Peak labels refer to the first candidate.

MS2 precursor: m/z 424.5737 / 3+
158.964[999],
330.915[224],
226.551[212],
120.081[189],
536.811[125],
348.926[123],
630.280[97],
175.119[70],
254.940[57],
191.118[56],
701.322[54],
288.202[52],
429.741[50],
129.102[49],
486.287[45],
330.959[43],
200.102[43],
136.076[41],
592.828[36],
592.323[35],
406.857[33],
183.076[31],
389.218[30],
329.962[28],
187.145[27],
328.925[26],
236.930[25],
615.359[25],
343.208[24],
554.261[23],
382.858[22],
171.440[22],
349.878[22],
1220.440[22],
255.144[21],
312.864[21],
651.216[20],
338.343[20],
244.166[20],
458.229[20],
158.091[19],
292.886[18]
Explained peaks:
y1-NH3: 158.091
y1: 175.119
b2-NH3: 183.076
b2: 200.102
y2: 288.202
y7 2+: 429.741
y8 2+: 486.287
y9 2+: 536.811
y10-NH3 2+: 592.323
y10-NH3 2+ iso1: 592.828
Interpretation: AQTLSRPTELR
Chance of being right: 99%
Mods: none | Molecular formula: C53H94N18O18 | Error: -0.1 ppm

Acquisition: Species: Fomitopsis pinicola. Enzyme used for proteolysis: trypsin. The peptides were measured on Orbitrap Exploris 480.